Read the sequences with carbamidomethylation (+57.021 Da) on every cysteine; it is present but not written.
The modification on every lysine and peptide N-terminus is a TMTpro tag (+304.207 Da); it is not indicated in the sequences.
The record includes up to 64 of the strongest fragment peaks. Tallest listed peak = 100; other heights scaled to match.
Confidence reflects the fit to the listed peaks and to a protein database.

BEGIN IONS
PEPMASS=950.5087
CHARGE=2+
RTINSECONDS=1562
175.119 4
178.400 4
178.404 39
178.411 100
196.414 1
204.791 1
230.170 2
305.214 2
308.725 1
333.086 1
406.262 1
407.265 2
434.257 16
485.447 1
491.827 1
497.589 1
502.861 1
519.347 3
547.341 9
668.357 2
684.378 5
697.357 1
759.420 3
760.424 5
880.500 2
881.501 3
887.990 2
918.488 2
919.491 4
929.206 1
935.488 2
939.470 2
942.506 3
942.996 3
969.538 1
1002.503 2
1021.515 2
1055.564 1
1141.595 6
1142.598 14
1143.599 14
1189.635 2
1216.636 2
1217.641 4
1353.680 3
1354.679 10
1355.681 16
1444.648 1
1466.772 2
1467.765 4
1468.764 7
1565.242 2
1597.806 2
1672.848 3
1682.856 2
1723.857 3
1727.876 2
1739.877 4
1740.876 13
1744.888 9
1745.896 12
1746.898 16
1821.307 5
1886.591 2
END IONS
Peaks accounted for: {"175.12": "y1", "305.21": "cleaved tag", "406.26": "a1", "434.26": "b1", "519.35": "a2", "547.34": "b2", "684.38": "y6", "759.42": "b4", "880.50": "y8", "1002.50": "b7-H2O", "1141.60": "y11", "1216.64": "b9", "1353.68": "y13", "1466.77": "y14"}
Best match: ELPDSSSPVPANNIR [high]
Mods: only the fixed ones
Chemical formula: C75[13C]7H135N21[15N]2O28
Calculated mass: 1899.0022 Da
Precursor mass error: +0.3 ppm
Intensity explained: 15%
Bond coverage: 6 of 14
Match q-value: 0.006
From protein: Poly(A) polymerase gamma (PAPOLG, Q9BWT3)
Taxon: Homo sapiens

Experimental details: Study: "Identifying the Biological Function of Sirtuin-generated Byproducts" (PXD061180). The analysed material came from Homo sapiens. Recorded for this sample: strain: HCT116; material: cell lysate; extract: soluble fraction after 48-58 °C heat gradient; multiplexed treatments: water control, O-acetyl-ADP-ribose, ADP-ribose, nicotinamide, NAD, AMP (1 mM each). The proteins were cleaved with trypsin. How were the spectra acquired? On Orbitrap Fusion Lumos, using HCD.